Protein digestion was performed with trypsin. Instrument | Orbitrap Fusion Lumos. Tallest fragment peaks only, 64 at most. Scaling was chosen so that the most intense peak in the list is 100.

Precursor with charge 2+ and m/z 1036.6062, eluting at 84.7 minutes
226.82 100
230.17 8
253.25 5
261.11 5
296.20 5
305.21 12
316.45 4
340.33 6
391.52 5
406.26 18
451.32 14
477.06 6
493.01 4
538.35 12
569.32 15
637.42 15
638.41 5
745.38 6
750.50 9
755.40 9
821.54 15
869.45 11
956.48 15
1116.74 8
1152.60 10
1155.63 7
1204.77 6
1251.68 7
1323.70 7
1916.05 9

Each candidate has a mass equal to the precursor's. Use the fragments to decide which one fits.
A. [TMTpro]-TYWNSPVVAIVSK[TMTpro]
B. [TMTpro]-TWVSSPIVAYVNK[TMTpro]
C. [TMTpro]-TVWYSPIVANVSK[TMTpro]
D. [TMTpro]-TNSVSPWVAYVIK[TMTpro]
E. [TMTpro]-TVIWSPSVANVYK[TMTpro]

A, namely [TMTpro]-TYWNSPVVAIVSK[TMTpro].

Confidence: 0.99
Ions assigned: 296.20 [internal PVV], 305.21 [intact tag], 406.26 [b1], 451.32 [y1], 538.35 [y2], 569.32 [b2], 637.42 [y3], 750.50 [y4], 755.40 [b3], 821.54 [y5], 869.45 [b4], 956.48 [b5], 1116.74 [y8], 1152.60 [b7], 1251.68 [b8]